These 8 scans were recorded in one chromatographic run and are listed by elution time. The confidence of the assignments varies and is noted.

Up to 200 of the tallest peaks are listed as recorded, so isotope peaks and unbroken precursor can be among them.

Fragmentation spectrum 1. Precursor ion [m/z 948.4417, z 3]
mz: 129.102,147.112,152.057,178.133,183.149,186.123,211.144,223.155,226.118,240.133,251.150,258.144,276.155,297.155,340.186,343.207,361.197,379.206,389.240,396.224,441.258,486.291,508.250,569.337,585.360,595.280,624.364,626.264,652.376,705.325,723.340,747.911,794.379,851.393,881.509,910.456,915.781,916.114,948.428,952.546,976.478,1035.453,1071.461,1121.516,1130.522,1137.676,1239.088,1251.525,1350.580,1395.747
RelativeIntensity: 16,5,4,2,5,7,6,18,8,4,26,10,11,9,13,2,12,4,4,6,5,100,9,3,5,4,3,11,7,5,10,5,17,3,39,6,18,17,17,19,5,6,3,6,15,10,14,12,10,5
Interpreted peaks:
y4	486.291
y8	881.509
b2	251.150
y9	952.546
a2	223.155
precursor-H3PO4+++	915.781
precursor-H3PO4+++ iso1	916.114
b7	794.379
y1-H2O	129.102
b22-H3PO4++	1130.522
int. PLE	340.186
b12-H3PO4	1251.525
b3-H2O	361.197
y2	276.155
b12-H3PO4++	626.264
b6	723.340
y2-H2O	258.144
b13-H3PO4	1350.580
b4	508.250
int. APQ	297.155
int. PQ	226.118
int. GK	186.123
int. PL	211.144
b10-H3PO4	1035.453
int. PQAV	396.224
b6-H2O	705.325
y13	1395.747
y14++	747.911
y5	585.360
y19-H3PO4++	976.478
int. PL-CO	183.149
y8++	441.258
y1	147.112
b3	379.206
b5	595.280
y3	389.240
b8	851.393
y11++	569.337
Possible identities:
* HLQESQAGS[+79.9663]DTDVEEGKAPQAVPLEK: 0.85
* HLQESQAGSDT[+79.9663]DVEEGKAPQAVPLEK: 0.15
Localization is not certain.
Calculated mass: 2842.3022 Da; Precursor mass error: +0.4 ppm; Intensity explained: 86%; Bond coverage: 17 of 25; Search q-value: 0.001; From protein: Mediator of DNA damage checkpoint protein 1 (MDC1, Q14676); Precursor neutral mass: 2842.303 Da

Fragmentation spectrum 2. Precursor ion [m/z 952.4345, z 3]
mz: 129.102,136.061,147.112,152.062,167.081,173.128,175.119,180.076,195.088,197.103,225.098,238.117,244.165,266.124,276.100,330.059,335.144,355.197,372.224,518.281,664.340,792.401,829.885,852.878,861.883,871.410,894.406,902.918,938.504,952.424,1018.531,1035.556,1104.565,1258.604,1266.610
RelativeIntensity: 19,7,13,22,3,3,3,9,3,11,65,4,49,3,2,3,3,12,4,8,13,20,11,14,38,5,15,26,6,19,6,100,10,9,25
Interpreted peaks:
y9	1035.556
b2	225.098
y2	244.165
b15-H3PO4++	861.883
y1-H2O	129.102
int. PPQQNV	664.340
y1	147.112
y3-NH3	355.197
a2	197.103
y9++	518.281
y9-NH3	1018.531
y8	938.504
y3	372.224
int. HQ	266.124
int. QM[+15.9949]	276.100
Possible identities:
* HSPQM[+15.9949]SQFQSLTHQS[+79.9663]PPQQNVQPK: 0.80
* something else: 0.20
Precursor neutral mass: 2854.282 Da

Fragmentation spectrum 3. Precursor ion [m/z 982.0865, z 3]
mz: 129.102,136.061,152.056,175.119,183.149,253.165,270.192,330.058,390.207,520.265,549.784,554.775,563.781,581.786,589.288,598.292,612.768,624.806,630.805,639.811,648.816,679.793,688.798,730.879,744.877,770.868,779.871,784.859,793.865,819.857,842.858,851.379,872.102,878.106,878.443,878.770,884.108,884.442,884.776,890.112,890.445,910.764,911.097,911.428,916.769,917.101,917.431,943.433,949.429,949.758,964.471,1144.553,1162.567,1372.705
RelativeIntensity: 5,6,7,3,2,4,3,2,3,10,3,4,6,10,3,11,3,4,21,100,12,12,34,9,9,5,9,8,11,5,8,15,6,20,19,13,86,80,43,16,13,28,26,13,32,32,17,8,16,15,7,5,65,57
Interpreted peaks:
y11	1162.567
y13	1372.705
precursor-H3PO4+++	949.429
y8	851.379
precursor-H3PO4+++ iso1	949.758
y11++	581.786
b9-H3PO4++	520.265
b14-H3PO4++	842.858
y9	964.471
b10-H3PO4++	563.781
y11-H2O	1144.553
b2-NH3	253.165
y3	390.207
y1	175.119
b10++	612.768
b2	270.192
Possible identities:
* LREQGTES[+79.9663]RSS[+79.9663]T[+79.9663]PLPTISSSAENTR: 0.30
* LREQGTESRS[+79.9663]S[+79.9663]T[+79.9663]PLPTISSSAENTR: 0.20
* LREQGT[+79.9663]ESRSS[+79.9663]T[+79.9663]PLPTISSSAENTR: 0.15
* LREQGTES[+79.9663]RS[+79.9663]ST[+79.9663]PLPTISSSAENTR: 0.10
* something else: 0.25
Localization is not certain.
Precursor neutral mass: 2943.238 Da

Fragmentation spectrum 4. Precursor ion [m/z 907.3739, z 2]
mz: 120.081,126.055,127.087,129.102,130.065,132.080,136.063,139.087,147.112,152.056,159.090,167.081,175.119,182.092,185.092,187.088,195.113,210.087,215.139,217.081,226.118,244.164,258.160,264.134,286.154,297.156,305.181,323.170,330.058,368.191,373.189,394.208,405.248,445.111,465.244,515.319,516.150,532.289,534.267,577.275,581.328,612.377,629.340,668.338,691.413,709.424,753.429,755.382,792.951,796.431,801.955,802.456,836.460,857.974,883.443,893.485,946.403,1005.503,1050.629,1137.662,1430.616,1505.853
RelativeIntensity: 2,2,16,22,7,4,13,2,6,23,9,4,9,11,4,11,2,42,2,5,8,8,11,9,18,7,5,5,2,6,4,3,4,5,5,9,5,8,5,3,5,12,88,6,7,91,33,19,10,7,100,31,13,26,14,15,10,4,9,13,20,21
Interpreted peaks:
y5	629.340
y14-H3PO4	1430.616
y7-H3PO4	755.382
b2	286.154
y9-H3PO4	883.443
a2	258.160
y1	175.119
imm(W)	159.090
y4	532.289
b3	373.189
Possible identities:
* VWSESEDGAGS[+79.9663]PPPYR: 0.70
* something else: 0.30
Precursor neutral mass: 1812.733 Da

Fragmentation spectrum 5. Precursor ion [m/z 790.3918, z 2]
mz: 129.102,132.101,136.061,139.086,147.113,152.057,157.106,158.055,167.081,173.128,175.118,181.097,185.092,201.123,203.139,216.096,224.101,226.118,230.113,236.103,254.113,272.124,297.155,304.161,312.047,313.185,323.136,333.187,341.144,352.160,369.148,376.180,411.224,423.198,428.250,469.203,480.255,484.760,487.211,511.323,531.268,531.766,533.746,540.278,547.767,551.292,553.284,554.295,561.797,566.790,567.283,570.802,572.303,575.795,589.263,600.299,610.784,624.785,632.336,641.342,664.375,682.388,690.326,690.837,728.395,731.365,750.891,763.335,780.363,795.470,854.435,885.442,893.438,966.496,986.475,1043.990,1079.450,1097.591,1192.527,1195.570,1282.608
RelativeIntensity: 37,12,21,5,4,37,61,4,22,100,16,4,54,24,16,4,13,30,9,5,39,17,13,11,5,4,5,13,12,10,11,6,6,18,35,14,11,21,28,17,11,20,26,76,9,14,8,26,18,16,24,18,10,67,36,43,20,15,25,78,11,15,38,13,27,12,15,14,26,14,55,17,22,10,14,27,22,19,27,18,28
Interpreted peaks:
a2	173.128
y13-H3PO4++	641.342
int. PSSSQL	600.299
int. PSS-H2O	254.113
y13++	690.326
y4	428.250
int. PSSSQ	487.211
y12	1282.608
y7	780.363
y6-H3PO4	554.295
b2	201.123
y8	893.438
b10-NH3++	484.760
y11-H3PO4	1097.591
y11	1195.570
int. PSS	272.124
y2	203.139
y7-H3PO4	682.388
y8-H3PO4	795.470
y7-NH3	763.335
int. PQA	297.155
y1	132.101
y4-NH3	411.224
y3-H2O	313.185
Possible identities:
* SLPSSSQLKGS[+79.9663]PQAI: 0.99
Calculated mass: 1578.7655 Da; Precursor mass error: +2.3 ppm; Intensity explained: 37%; Bond coverage: 8 of 14; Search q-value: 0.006; From protein: Protein ELYS (AHCTF1, Q8WYP5); Precursor neutral mass: 1578.769 Da

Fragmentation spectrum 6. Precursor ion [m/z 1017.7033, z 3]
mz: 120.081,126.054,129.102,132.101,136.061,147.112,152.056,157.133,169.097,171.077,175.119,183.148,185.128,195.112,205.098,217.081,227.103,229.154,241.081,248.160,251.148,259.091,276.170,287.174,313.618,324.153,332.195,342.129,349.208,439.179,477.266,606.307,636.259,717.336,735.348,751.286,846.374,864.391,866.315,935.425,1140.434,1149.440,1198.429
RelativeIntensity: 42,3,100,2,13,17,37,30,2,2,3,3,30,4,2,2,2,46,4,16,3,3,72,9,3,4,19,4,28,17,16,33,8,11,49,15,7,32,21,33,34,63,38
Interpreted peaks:
y1-H2O	129.102
int. FK	276.170
y6	735.348
imm(F)	120.081
y5	606.307
y8	935.425
y7	864.391
a2	157.133
b2	185.128
y3	349.208
b3	332.195
int. PPED	439.179
y1	147.112
y2	248.160
y4	477.266
y6-H2O	717.336
y7-H2O	846.374
int. EE-H2O	241.081
int. PPE	324.153
int. PED	342.129
int. PP	195.112
int. EE	259.091
int. PE	227.103
Possible identities:
* ALFKPPEDS[+79.9663]QDDES[+79.9663]DS[+79.9663]DAEEEQTTK: 0.55
* something else: 0.45
Precursor neutral mass: 3050.088 Da

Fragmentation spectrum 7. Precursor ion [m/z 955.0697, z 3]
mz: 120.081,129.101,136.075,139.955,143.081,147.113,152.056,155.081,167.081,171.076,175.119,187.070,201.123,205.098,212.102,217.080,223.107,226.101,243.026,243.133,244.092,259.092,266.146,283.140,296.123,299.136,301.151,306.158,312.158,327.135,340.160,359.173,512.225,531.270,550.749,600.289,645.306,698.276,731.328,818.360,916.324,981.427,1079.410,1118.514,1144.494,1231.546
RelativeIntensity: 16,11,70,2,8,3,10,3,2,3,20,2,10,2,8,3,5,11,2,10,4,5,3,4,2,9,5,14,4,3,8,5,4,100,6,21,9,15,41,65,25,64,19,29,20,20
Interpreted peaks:
y5	531.270
imm(Y)	136.075
y8-H3PO4	818.360
y9-H3PO4	981.427
y7-H3PO4	731.328
b12	1118.514
y8	916.324
y6-H3PO4	600.289
y1	175.119
y10-H3PO4	1144.494
y9	1079.410
imm(F)	120.081
y6	698.276
y2	306.158
int. SL	201.123
int. LE	243.133
int. YY-CO	299.136
b5-H2O	340.160
b2	143.081
int. PN	212.102
int. PNF	359.173
b4	301.151
b4-H2O	283.140
int. GP	155.081
int. YY	327.135
int. ES	217.080
Possible identities:
* AAGTGPNFSLSDLESSSYYSMS[+79.9663]PGAMR: 0.90
Calculated mass: 2862.1878 Da; Precursor mass error: -0.2 ppm; Intensity explained: 84%; Bond coverage: 9 of 26; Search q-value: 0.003; From protein: Nuclear factor 1 A-type (NFIA, Q12857); Precursor neutral mass: 2862.187 Da

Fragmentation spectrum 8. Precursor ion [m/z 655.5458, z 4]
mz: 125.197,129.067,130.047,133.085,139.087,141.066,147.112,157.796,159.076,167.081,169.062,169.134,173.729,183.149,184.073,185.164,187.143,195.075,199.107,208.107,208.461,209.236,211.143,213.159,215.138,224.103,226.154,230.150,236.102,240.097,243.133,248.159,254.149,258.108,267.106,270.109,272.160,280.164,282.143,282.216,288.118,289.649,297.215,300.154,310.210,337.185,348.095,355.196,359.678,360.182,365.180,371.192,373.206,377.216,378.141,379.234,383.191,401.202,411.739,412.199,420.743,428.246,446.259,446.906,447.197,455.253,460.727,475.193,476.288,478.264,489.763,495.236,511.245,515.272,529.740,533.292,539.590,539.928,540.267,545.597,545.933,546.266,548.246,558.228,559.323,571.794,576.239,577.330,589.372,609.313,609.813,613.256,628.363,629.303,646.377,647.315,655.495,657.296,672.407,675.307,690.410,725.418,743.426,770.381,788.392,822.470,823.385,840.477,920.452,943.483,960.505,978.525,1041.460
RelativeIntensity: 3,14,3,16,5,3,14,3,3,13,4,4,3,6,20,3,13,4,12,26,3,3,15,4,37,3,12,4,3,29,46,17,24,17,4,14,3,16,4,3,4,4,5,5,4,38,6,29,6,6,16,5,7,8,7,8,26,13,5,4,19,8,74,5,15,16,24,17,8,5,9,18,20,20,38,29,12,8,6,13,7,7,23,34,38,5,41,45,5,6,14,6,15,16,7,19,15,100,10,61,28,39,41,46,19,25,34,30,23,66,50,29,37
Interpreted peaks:
b6-H2O	657.296
y4	446.259
b6	675.307
int. LE	243.133
b7-H2O	770.381
b6-H3PO4	577.330
b5	576.239
y7-H3PO4	725.418
int. TI	215.138
y7	823.385
b5-H2O	558.228
int. EQ-H2O	240.097
b7-H3PO4	690.410
y8-H3PO4	822.470
y8++	460.727
int. GTI-H2O	254.149
y8	920.452
a5	548.246
b7	788.392
a6	647.315
y9-H2O++	495.236
int. EQ	258.108
y2	248.159
int. PS[+79.9663]PL	475.193
b4-H3PO4	365.180
y9-H3PO4++	455.253
int. PL	211.143
y6-H3PO4	628.363
y1	147.112
int. EGT-H2O	270.109
int. TI-CO	187.143
int. LEGT	401.202
b2	199.107
y4-H2O	428.246
int. S[+79.9663]PL	378.141
y5	613.256
b3-H2O	348.095
int. PL-CO	183.149
b5-H3PO4	478.264
int. IEQ	371.192
y8-H3PO4++	411.739
int. LEG	300.154
int. PLV	310.210
y7++	412.199
y2-H2O	230.150
int. LV	213.159
int. EGT	288.118
int. SPP	282.143
int. LV-CO	185.164
int. GT-H2O	141.066
int. GTI	272.160
int. GT	159.076
Possible identities:
* TPS[+79.9663]PLVLEGTIEQS[+79.9663]SPPLS[+79.9663]PTTK: 0.40
* TPS[+79.9663]PLVLEGTIEQSS[+79.9663]PPLS[+79.9663]PTTK: 0.40
* TPS[+79.9663]PLVLEGT[+79.9663]IEQSSPPLS[+79.9663]PTTK: 0.10
Localization is not certain.
From protein: Lymphocyte-specific protein 1 (LSP1, P33241); Precursor neutral mass: 2618.154 Da

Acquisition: Source species: Homo sapiens. Experimental condition: material: cancer cell line. Peptides were generated by digestion with trypsin. Instrument used: Q Exactive Plus.